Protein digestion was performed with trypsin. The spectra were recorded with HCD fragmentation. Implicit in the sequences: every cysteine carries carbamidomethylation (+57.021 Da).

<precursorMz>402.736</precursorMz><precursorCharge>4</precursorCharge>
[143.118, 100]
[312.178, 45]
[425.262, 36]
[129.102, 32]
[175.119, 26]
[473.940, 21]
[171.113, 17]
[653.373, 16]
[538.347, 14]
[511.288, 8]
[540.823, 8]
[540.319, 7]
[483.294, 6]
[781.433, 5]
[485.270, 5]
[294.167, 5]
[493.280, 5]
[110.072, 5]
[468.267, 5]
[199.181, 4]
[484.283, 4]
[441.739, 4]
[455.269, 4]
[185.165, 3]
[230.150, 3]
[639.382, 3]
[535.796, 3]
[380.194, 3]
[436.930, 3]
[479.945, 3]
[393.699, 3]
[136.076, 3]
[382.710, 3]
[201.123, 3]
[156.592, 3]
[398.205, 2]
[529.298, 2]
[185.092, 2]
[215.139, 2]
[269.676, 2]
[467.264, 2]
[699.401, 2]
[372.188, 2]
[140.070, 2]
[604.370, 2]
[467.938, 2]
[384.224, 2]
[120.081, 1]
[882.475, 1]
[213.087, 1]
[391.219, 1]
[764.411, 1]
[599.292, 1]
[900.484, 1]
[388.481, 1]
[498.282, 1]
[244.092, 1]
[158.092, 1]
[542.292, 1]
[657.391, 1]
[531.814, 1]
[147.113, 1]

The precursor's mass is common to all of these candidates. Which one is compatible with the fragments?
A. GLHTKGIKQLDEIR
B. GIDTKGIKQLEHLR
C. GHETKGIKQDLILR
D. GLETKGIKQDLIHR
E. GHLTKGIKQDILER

Best fit: D
Matched b and y ion counts: 3 for A, 4 for B, 2 for C, 18 for D and 1 for E.

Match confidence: 0.99
Fragment matches: immonium H (110.07), a2 (143.12), y2++ (156.59), y1-NH3 (158.09), b2 (171.11), y1 (175.12), internal TK (230.15), internal QD (244.09), y4++ (269.68), y2-H2O (294.17), y2 (312.18), internal KQD (372.19), y6-NH3++ (382.71), y13++++ (388.48), y6++ (391.22), y3 (425.26), y11+++ (436.93), y7++ (455.27), y12+++ (479.95), internal IKQD (485.27), b5-H2O (511.29), b5 (529.30), b10++ (535.80), y4 (538.35), y9++ (540.32), y9++ isotope (540.82), y10++ (604.37), y5 (653.37), b7 (699.40), y6-NH3 (764.41), y6 (781.43)